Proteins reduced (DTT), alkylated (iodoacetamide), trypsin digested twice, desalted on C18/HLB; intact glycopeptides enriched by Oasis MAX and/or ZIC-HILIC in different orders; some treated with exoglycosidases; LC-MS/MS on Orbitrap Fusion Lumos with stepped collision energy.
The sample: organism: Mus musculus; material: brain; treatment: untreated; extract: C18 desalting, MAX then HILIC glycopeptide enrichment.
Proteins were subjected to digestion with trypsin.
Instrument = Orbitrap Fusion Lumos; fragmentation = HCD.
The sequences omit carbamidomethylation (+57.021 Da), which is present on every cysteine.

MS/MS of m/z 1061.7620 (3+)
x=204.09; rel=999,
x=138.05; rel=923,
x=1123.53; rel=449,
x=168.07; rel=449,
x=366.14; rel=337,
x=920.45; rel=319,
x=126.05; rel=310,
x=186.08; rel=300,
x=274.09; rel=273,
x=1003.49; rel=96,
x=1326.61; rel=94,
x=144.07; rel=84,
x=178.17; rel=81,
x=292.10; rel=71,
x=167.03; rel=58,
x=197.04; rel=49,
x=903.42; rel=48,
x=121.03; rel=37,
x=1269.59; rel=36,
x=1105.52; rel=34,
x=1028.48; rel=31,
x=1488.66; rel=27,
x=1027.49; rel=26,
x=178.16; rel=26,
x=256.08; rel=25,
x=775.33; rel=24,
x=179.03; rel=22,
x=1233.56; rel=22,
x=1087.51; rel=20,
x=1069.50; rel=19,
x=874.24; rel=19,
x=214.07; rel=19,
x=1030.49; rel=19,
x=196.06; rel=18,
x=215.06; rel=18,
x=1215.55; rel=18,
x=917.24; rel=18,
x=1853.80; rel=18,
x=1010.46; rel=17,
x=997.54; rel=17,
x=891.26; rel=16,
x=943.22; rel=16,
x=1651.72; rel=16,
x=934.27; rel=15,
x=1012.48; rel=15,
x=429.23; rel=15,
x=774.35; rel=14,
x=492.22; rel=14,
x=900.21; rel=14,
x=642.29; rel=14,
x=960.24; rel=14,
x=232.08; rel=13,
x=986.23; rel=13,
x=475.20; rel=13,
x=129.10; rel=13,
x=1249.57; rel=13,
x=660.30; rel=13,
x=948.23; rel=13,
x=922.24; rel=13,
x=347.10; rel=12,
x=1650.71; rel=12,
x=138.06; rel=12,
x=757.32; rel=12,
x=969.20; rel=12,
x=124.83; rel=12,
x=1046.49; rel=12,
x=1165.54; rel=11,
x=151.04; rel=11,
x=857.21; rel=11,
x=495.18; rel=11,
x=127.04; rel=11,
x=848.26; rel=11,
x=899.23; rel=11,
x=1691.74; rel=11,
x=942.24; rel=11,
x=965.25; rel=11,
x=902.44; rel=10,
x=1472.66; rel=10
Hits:
1. LSVECAN(HexNAc5Hex5Fuc1NeuAc1)K: 90%
Error: +2.1 ppm | Matched intensity: 76% | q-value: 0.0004 | Organism: Mus musculus | Order taken from the database: L1-E4, C5-A6
Peak identities: 204.09 (oxonium HexNAc); 138.05 (oxonium HexNAc fragment); 1123.53 (Y1); 168.07 (oxonium HexNAc-2H2O); 366.14 (oxonium HexHexNAc); 920.45 (Y0); 186.08 (oxonium HexNAc-H2O); 274.09 (oxonium NeuAc-H2O); 1326.61 (Y2); 144.07 (oxonium HexNAc fragment); 292.10 (oxonium NeuAc); 1269.59 (Y1+Fuc); 1488.66 (Y3); 1651.72 (Y4 iso1); 429.23 (b4); 774.35 (b7); 492.22 (y4); 642.29 (b6-H2O); 475.20 (y4-NH3); 129.10 (y1-H2O); 660.30 (b6); 1650.71 (Y4); 757.32 (b7-NH3); 1472.66 (Y2+Fuc)